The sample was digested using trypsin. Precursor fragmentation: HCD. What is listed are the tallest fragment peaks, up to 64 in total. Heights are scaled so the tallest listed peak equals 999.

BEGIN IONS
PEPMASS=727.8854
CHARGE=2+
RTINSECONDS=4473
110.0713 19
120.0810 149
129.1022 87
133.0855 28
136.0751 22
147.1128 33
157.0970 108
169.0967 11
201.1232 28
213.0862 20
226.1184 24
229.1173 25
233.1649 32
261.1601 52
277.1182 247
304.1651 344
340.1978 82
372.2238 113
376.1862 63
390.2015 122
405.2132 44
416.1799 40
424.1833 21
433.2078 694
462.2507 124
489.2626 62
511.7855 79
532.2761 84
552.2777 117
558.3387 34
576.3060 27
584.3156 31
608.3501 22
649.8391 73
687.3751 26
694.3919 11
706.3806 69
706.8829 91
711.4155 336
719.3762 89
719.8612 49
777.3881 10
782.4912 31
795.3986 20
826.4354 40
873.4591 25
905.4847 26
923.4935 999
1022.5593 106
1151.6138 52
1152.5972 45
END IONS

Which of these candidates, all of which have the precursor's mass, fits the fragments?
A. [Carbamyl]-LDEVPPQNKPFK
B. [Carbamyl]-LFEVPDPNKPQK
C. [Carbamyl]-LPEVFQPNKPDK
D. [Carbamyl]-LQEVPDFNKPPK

Selected: B, [Carbamyl]-LFEVPDPNKPQK.

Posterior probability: 99%
Identified fragments:
immonium F	120.08
a1	129.10
y1	147.11
b1	157.10
int(EV-CO)	201.12
int(PD)	213.09
int(PQ)	226.12
int(EV)	229.12
int(FE)	277.12
b2	304.17
int(PNK)	340.20
y3	372.22
int(FEV)	376.19
a3	405.21
int(PDPN)	424.18
b3	433.21
y8 2+	462.25
y9 2+	511.79
b4	532.28
int(PDPNK)	552.28
y10 2+	576.31
y11 2+	649.84
y6-NH3	694.39
y6	711.42
prec-NH3 2+	719.38
y7	826.44
y8-H2O	905.48
y8	923.49
y9	1022.56
y10	1151.61